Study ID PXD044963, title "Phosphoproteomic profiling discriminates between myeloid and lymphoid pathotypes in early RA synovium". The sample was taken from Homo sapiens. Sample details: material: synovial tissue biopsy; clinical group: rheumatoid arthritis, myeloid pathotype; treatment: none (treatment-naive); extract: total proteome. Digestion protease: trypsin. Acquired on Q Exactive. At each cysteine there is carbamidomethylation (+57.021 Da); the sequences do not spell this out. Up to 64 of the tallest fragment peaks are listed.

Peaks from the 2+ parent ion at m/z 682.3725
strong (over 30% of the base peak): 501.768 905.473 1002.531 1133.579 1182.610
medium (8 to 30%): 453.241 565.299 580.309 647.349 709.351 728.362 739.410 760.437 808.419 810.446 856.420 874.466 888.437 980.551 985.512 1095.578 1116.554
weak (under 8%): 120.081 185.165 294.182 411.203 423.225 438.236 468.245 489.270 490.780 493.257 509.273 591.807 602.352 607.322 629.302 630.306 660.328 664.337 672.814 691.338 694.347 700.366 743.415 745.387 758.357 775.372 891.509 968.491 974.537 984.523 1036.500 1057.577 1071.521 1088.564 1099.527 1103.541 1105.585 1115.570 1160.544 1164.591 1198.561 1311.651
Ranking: {"KVTFNGLNQMIV": 0.65}
Peak identities: 647.349 (b6+), 760.437 (b7+), 874.466 (b8+), 1002.531 (b9+), 501.768 (b9++), 1133.579 (b10+), 700.366 (y6-NH3+), 743.415 (b7-NH3+), 984.523 (b9-H2O+), 985.512 (b9-NH3+), 493.257 (b9-NH3++), 1115.570 (b10-H2O+), 1116.554 (b10-NH3+), 974.537 (a9+), 120.081 (imm F)